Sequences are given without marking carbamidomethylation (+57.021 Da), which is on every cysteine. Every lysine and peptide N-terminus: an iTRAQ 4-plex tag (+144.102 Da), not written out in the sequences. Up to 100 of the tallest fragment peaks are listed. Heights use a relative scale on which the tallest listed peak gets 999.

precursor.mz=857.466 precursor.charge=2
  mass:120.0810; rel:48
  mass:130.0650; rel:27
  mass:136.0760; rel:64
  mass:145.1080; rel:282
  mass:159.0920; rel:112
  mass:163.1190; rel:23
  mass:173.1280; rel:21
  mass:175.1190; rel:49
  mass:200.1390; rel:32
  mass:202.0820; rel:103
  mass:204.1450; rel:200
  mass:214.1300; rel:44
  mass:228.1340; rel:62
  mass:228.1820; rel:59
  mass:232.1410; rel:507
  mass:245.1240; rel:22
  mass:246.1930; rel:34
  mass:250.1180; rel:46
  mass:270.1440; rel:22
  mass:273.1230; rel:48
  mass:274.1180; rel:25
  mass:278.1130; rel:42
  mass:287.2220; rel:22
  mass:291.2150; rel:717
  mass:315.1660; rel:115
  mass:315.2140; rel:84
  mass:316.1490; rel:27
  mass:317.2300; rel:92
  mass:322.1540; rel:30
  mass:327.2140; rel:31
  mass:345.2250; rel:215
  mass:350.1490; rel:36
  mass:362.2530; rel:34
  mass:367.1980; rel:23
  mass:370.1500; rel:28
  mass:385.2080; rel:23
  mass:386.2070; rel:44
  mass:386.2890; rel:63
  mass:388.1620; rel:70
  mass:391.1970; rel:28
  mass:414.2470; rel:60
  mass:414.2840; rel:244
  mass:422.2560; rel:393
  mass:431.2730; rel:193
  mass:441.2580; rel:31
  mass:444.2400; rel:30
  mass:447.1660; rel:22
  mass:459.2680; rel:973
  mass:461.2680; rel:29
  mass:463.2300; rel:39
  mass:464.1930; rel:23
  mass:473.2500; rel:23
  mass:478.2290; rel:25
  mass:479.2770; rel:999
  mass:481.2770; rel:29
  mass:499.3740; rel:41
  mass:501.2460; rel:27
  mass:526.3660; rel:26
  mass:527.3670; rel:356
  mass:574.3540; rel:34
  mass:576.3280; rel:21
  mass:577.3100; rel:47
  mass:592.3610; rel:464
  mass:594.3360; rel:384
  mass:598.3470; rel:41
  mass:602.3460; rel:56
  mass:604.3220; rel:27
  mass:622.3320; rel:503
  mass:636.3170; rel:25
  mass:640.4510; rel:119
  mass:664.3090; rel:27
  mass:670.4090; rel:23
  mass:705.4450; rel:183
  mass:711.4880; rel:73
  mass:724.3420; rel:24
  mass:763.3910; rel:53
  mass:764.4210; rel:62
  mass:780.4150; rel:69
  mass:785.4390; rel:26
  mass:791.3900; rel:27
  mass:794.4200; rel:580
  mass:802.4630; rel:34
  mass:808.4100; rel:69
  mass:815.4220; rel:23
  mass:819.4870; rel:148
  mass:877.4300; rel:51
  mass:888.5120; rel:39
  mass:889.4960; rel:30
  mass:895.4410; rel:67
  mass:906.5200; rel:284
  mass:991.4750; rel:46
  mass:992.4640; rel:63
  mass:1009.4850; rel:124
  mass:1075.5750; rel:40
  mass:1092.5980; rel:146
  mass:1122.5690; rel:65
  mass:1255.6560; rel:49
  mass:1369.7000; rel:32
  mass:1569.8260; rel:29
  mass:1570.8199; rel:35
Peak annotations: immonium Y = 136.0760; tag ion = 145.1080; immonium W = 159.0920; internal LN-28 = 200.1390; internal SN = 202.0820; a1 = 204.1450; internal LN = 228.1340; b1 = 232.1410; internal NY-28 = 250.1180; internal WS = 274.1180; internal NY = 278.1130; y1 = 291.2150; internal SNL = 315.1660; a2 = 317.2300; internal YW-28 = 322.1540; b2-18 = 327.2140; b2 = 345.2250; internal YW = 350.1490; internal WSN-18 = 370.1500; internal WSN = 388.1620; internal LNY = 391.1970; y2 = 422.2560; a3 = 431.2730; b3-18 = 441.2580; b3 = 459.2680; y3-18 = 461.2680; internal NYW = 464.1930; y3 = 479.2770; internal WSNL = 501.2460; y4-18 = 574.3540; y4 = 592.3610; a4 = 594.3360; b4-18 = 604.3220; b4 = 622.3320; y5 = 705.4450; a5 = 780.4150; b5-17 = 791.3900; y6-17 = 802.4630; b5 = 808.4100; y6 = 819.4870; b6-18 = 877.4300; y7-18 = 888.5120; y7-17 = 889.4960; b6 = 895.4410; y7 = 906.5200; b7-18 = 991.4750; b7-17 = 992.4640; b7 = 1009.4850; y8-17 = 1075.5750; y8 = 1092.5980; b8 = 1122.5690; y9 = 1255.6560; y10 = 1369.7000
Leading candidate: SLNYWSNLLGMK, 0.99
PTMs: only the fixed ones | Elemental formula: C73[13C]6H124N18[15N]2O20S | Calculated mass: 1712.9163 Da | Matched intensity: 75% | Species: Mus musculus | Neutral mass: 1712.917 Da | Order taken from the database: none

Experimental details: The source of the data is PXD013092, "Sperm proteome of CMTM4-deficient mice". Material from Mus musculus was analysed. Experimental condition: material: sperm; itraq mix: Cmtm4 knockout and wild type. The proteins had been digested by trypsin. The mass spectrometer was Q Exactive.